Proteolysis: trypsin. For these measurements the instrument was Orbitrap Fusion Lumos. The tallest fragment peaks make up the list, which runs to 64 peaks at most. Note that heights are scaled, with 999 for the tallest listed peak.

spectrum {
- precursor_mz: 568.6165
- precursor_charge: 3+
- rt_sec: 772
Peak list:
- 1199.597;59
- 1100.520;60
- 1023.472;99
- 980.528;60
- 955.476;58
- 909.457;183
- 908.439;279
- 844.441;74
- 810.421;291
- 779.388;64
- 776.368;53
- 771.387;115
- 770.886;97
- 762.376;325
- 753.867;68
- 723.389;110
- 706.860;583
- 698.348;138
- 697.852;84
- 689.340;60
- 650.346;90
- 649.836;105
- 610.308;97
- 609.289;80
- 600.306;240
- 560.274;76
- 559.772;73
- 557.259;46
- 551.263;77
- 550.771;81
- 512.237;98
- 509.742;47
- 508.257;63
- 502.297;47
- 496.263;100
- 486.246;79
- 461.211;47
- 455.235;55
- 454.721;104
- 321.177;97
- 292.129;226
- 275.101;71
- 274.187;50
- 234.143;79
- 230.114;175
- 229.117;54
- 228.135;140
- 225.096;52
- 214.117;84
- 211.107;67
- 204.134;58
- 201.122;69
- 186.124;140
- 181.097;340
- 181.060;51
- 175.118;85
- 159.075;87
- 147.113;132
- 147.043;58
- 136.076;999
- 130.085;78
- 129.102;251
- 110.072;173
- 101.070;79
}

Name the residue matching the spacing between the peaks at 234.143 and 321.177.
A difference of 87.034 is observed; it matches serine (S), residue mass 87.032.

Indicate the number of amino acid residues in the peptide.
Number of residues: 14.

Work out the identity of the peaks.
y1 +K = 147.113, y2 +S = 234.143, y3 +S = 321.177, y8++ = 486.246, y9 +E = 1100.520, y9++ = 550.771, y10 +V = 1199.597, y10++ = 600.306, y11++ +V = 649.836, y12++ +N = 706.860, y13++ +Q = 770.886, b2 +YQ = 292.129, y1-H2O = 129.102, y1-NH3 = 130.085, y12-H2O++ = 697.852, y12-NH3++ = 698.348, y13-NH3++ = 762.376, b2-NH3 = 275.101, int NV-CO = 186.124, int VE-CO = 201.122, int VE-H2O = 211.107, int NV = 214.117, int HS = 225.096, int VE = 229.117, Q immonium = 101.070, H immonium = 110.072, Y immonium = 136.076, y13++ isotope = 771.387

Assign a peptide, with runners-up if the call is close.
YQNVVEVREEHSSK
Probability correct: 0.99